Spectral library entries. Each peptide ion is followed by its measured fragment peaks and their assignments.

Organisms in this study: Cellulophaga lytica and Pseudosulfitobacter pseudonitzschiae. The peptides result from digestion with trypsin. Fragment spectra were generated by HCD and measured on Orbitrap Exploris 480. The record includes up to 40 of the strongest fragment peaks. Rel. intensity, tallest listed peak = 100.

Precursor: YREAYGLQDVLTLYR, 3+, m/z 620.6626
(101.071, 15) [imm. Q] (102.055, 5) [imm. E]
(136.076, 17) [imm. Y] (175.119, 11) [y_1]
(187.108, 7) (197.129, 8) [internal LT-H2O]
(215.139, 22) [internal LT] (225.124, 7)
(243.134, 7) (244.093, 16) [internal QD]
(321.156, 6) [y_2-NH3] (338.183, 12) [y_2]
(354.166, 9) (356.677, 5)
(362.203, 5) (413.216, 17)
(427.215, 7) [b_7(2+)] (451.267, 21) [y_3]
(495.276, 13) [y_8-H2O(2+)] (509.272, 7)
(520.252, 9) [b_4] (548.757, 18) [b_9(2+)]
(552.314, 81) [y_4] (610.319, 18)
(665.399, 100) [y_5] (683.314, 22) [b_5]
(690.359, 6) (740.337, 76) [b_6]
(757.388, 30) (764.468, 29) [y_6]
(825.426, 22) [a_7] (853.420, 58) [b_7]
(870.473, 16) (879.494, 61) [y_7]
(981.482, 12) [b_8] (990.524, 10) [y_8-NH3]
(999.515, 17) (1007.552, 18) [y_8]
(1096.506, 52) [b_9] (1195.575, 10) [b_10]
P(correct): 0.99

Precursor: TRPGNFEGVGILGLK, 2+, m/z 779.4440
(129.102, 62) [y_1-H2O] (130.086, 38) [y_1-NH3]
(136.076, 10) (143.118, 11) [internal GI-CO]
(147.113, 90) [y_1] (171.113, 8) [internal GI]
(241.130, 48) [b_2-NH3] (242.187, 7) [y_2-H2O]
(258.156, 41) [b_2] (260.197, 35) [y_2]
(317.219, 100) [y_3] (430.303, 69) [y_4]
(508.252, 36) [b_10(2+)] (550.797, 18)
(564.793, 25) [b_11(2+)] (600.409, 27) [y_6]
(621.338, 10) [b_12(2+)] (649.845, 23) [b_13(2+)]
(650.866, 27) [y_13(2+)] (756.501, 20) [y_8]
(757.422, 14) (757.930, 20)
(770.438, 22) [precursor-H2O(2+)] (770.935, 31) [precursor-NH3(2+)]
(802.387, 24) [b_7] (859.406, 15) [b_8]
(930.479, 14) [a_9] (958.475, 28) [b_9]
(1015.497, 73) [b_10] (1100.582, 38) [a_11]
(1128.582, 82) [b_11] (1213.671, 32) [a_12]
(1241.667, 55) [b_12] (1270.687, 7) [a_13]
(1298.685, 76) [b_13] (1300.719, 54) [y_13]
(1383.778, 22) [a_14] (1411.776, 38) [b_14]
(1413.753, 8) (1429.795, 8)
P(correct): 0.99

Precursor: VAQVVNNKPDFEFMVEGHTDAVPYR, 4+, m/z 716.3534
(101.071, 50) [imm. Q] (120.081, 45) [imm. F]
(129.102, 83) (136.076, 19) [imm. Y]
(143.118, 41) [a_2] (171.113, 37) [b_2]
(199.181, 23) (200.103, 24) [internal AQ]
(200.139, 19) (214.119, 28) [internal VN]
(240.134, 43) (244.167, 22)
(299.172, 70) [b_3] (398.240, 20) [b_4]
(435.236, 51) [y_3] (605.344, 25) [y_5]
(669.331, 20) (669.574, 21)
(687.828, 20) [y_12(2+)] (710.023, 100)
(720.368, 24) [y_6] (761.362, 23) [y_13(2+)]
(789.368, 25) [y_20(3+)] (790.392, 20)
(799.404, 19) (821.416, 40) [y_7]
(822.401, 48) (822.723, 51)
(838.434, 19) (838.945, 48)
(855.419, 35) [y_22(3+)] (863.433, 21)
(892.430, 21) (944.465, 20)
(944.967, 67) (960.488, 27)
(1005.459, 89) [y_17(2+)] (1015.498, 34) [y_9]
(1078.562, 18) (1144.539, 35) [y_10]
P(correct): 0.99

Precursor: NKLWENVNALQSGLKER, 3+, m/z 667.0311
(129.102, 47) (209.092, 23)
(226.119, 33) [b_2-NH3] (243.145, 41) [b_2]
(338.219, 17) [b_3-H2O] (345.201, 10) [y_6(2+)]
(356.230, 43) [b_3] (432.258, 11) [y_3]
(444.781, 25) (465.773, 12) [y_8(2+)]
(498.743, 10) (499.757, 14) [b_8(2+)]
(507.258, 10) (534.278, 12)
(535.275, 18) [b_9(2+)] (542.792, 34)
(548.275, 12) (556.791, 15)
(558.315, 13) [y_10(2+)] (602.361, 35) [y_5]
(629.014, 11) [y_16(3+)] (661.357, 25) [precursor-NH3(3+)]
(664.867, 22) [y_12(2+)] (678.419, 11)
(689.395, 80) [y_6] (729.390, 32) [y_13(2+)]
(785.402, 12) [b_6] (800.432, 15) [y_7-NH3]
(813.916, 21) [y_14-NH3(2+)] (817.454, 87) [y_7]
(822.430, 100) [y_14(2+)] (870.460, 13) [y_15-NH3(2+)]
(878.972, 63) [y_15(2+)] (884.458, 15) [b_7]
(888.558, 68) (930.537, 30) [y_8]
(998.507, 11) [b_8] (1001.574, 22) [y_9]
(1069.541, 27) [b_9] (1115.620, 35) [y_10]
P(correct): 0.99

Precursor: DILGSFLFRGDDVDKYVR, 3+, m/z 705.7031
(104.891, 3) (104.947, 3)
(120.081, 3) [imm. F] (129.102, 3)
(133.061, 2) (171.113, 2) [internal LG]
(175.119, 3) [y_1] (183.113, 2)
(201.123, 84) [a_2] (229.118, 32) [b_2]
(342.203, 3) [b_3] (437.252, 2) [y_3]
(565.346, 15) [y_4] (572.963, 2)
(580.838, 3) (591.969, 2) [y_15(3+)]
(592.302, 3) [y_15(3+) iso1] (623.661, 2)
(629.664, 10) [y_16(3+)] (635.265, 2)
(680.373, 3) [y_5] (685.346, 5) [y_11(2+)]
(741.891, 7) [y_12(2+)] (742.391, 7) [y_12(2+) iso1]
(779.441, 7) [y_6] (815.425, 13) [y_13(2+)]
(858.942, 20) [y_14(2+)] (878.453, 4) [y_15-H2O(2+)]
(878.940, 6) [y_15-NH3(2+)] (887.452, 100) [y_15(2+)]
(894.473, 4) [y_7] (934.983, 4) [y_16-H2O(2+)]
(935.486, 7) [y_16-NH3(2+)] (943.993, 92) [y_16(2+)]
(993.516, 2) (995.452, 3)
(1066.522, 3) [y_9] (1108.539, 3)
(1209.551, 5) (1322.651, 5)
P(correct): 0.99